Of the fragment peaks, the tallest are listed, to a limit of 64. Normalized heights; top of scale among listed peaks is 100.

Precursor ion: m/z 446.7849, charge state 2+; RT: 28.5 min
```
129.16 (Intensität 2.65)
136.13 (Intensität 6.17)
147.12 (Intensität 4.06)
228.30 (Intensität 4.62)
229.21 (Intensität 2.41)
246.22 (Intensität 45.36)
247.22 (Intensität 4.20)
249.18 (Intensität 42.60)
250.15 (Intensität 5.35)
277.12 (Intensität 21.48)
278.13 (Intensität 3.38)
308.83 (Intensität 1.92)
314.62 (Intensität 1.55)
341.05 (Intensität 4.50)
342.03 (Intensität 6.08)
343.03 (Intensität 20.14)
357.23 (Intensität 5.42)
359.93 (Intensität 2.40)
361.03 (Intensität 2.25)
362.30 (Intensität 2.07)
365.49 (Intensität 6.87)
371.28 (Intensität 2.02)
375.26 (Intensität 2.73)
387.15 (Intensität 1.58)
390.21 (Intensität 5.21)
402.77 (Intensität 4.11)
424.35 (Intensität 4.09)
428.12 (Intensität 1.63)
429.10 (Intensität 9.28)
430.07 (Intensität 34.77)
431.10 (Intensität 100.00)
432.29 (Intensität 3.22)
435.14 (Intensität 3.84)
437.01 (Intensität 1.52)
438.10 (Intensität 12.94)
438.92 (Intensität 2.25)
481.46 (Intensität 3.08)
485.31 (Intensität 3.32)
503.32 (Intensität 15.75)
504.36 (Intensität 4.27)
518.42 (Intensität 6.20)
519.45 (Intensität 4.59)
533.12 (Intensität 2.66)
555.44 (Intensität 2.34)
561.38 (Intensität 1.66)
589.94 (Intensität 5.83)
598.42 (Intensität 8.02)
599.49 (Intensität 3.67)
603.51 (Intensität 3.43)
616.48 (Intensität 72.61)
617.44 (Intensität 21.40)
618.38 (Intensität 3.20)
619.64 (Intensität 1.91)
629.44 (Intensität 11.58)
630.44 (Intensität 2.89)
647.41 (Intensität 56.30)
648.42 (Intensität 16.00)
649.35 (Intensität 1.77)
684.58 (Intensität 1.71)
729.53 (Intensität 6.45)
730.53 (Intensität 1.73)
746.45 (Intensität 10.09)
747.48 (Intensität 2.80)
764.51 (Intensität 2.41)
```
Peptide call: YLIKEVK
Estimated probability: 0.99
Modified residues: none | Formula: C43H73N9O11 | Measured neutral mass: 891.555 Da | Residues the ladder does not order: Y1-L2
Assigned peaks:
mz,ion
129.16,y1-H2O
147.12,y1
228.30,y2-H2O
246.22,y2
249.18,a2
277.12,b2
357.23,y3-H2O
362.30,a3
375.26,y3
390.21,b3
438.10,parent-H2O++
485.31,y4-H2O
503.32,y4
504.36,y4 isotope
518.42,b4
598.42,y5-H2O
616.48,y5
617.44,y5 isotope
629.44,b5-H2O
647.41,b5
648.42,b5 isotope
746.45,b6
747.48,b6 isotope

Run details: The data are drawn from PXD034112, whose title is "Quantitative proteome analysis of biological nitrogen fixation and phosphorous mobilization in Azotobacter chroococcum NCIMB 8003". Recorded for this sample: organism: Azotobacter chroococcum; strain: NCIMB 8003; material: cells. Protein digestion was performed with trypsin. Fragment spectra were generated by CID and measured on Orbitrap Fusion. Fragment masses are of low resolution, good to about 0.5 m/z.